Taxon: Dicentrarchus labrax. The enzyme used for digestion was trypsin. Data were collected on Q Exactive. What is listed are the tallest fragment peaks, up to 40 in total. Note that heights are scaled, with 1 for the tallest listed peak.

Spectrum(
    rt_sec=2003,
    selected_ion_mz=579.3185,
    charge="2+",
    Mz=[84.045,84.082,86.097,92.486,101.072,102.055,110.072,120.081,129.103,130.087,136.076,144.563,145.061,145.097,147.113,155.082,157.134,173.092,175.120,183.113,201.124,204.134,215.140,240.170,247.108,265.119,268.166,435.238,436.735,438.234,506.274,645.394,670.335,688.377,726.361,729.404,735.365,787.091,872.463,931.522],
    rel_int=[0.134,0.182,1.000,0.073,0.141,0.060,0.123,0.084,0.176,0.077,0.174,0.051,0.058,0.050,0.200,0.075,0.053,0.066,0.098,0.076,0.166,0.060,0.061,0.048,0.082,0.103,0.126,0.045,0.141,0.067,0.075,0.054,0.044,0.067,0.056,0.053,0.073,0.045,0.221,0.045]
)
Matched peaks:
147.113 → y1
204.134 → y2
438.234 → y4
688.377 → y6
872.463 → y8
436.735 → y8(2+)
173.092 → b2
129.103 → y1-18
130.087 → y1-17
155.082 → b2-18
268.166 → b3-18
145.097 → a2
215.140 → internal TI
435.238 → internal IPSH
506.274 → internal PSHLA
84.082 → immonium K-17
86.097 → immonium L/I
110.072 → immonium H
136.076 → immonium Y
Proposed sequence: ATIPSHLAYGK - confident, 99%
Calculated mass: 1156.6241 Da | Explained intensity: 65% | Bond coverage: 6 of 10 | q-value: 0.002 | From protein: peptidylprolyl isomerase (fkbp11, A0A8P4GKI8) | Location: 109-119 | Organism: Dicentrarchus labrax